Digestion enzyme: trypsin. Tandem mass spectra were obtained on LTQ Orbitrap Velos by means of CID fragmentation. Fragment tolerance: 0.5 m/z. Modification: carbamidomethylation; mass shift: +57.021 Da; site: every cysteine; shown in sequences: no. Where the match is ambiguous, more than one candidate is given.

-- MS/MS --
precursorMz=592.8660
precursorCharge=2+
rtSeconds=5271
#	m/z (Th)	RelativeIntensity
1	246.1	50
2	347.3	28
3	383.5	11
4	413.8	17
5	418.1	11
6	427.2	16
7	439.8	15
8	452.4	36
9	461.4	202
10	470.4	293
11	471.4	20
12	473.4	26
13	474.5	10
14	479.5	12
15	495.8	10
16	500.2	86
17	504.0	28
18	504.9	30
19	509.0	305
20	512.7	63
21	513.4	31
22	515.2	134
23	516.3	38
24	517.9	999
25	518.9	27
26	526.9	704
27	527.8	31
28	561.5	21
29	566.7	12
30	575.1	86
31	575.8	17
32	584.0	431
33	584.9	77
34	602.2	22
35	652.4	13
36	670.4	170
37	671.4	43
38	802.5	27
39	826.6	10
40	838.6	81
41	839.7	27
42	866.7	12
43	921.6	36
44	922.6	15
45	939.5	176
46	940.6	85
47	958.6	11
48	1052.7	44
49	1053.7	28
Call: DAAVILSGVLVK
Posterior probability: 95%
Mods: none; Formula: C54H97N13O16; Theoretical neutral mass: 1183.7176 Da; Precursor error: -0.1 ppm; Matched intensity: 36%; Bonds covered: 4 of 11; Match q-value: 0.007; Order not shown by the fragments: D1-A2, A3-I5, L6-S7, G8-L10, V11-K12
Fragment ions: 246.1: y2 | 452.4: b5-H2O | 470.4: b5 | 471.4: b5 iso1 | 500.2: y10^2+ | 515.2: y5 | 516.3: y5 iso1 | 584.0: precursor-H2O^2+ | 670.4: b7 | 671.4: b7 iso1 | 921.6: b10-H2O | 922.6: b10-H2O iso1 | 939.5: b10 | 940.6: b10 iso1 | 1052.7: y11-NH3 | 1053.7: y11-NH3 iso1